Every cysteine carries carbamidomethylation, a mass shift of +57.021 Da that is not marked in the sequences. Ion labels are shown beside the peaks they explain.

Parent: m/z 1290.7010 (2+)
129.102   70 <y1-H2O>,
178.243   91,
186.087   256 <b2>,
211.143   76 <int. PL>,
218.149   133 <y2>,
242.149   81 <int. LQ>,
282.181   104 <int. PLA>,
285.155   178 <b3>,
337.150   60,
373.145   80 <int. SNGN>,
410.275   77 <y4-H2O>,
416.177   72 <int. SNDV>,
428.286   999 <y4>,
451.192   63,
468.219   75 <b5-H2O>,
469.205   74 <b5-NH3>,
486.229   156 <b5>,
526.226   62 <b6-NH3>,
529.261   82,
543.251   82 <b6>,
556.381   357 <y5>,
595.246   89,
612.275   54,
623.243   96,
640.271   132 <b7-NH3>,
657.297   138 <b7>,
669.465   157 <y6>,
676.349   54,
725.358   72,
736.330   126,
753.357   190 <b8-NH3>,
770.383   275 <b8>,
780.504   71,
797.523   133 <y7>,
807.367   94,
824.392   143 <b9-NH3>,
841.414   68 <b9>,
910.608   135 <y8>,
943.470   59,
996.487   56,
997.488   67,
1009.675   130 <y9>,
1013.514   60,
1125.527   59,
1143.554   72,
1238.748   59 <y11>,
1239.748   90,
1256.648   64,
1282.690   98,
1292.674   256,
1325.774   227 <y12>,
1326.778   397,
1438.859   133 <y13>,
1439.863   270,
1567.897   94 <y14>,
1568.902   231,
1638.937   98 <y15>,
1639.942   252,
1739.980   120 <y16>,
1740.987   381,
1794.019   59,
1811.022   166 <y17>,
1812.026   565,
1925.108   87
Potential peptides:
#1 ANVSNGNIATAEISNDVLQLKPLAK, 99%
Modifications: none
Elemental formula: C111H190N32O38
Monoisotopic mass: 2579.3919 Da
Intensity explained: 57%
Cleavages seen: 19 of 24
Neutral mass: 2579.387 Da

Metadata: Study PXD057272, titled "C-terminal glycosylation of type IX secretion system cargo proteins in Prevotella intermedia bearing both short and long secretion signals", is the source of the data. The sample is from Prevotella intermedia ATCC 25611 = DSM 20706. The sample: strain: ATCC 25611; medium: brain-heart infusion and tryptic soy broth with hemin, vitamin K and cysteine; time: 24 h growth. The peptides come from proteins digested with trypsin. For these measurements the instrument was Orbitrap Fusion Lumos and fragmentation was done by HCD.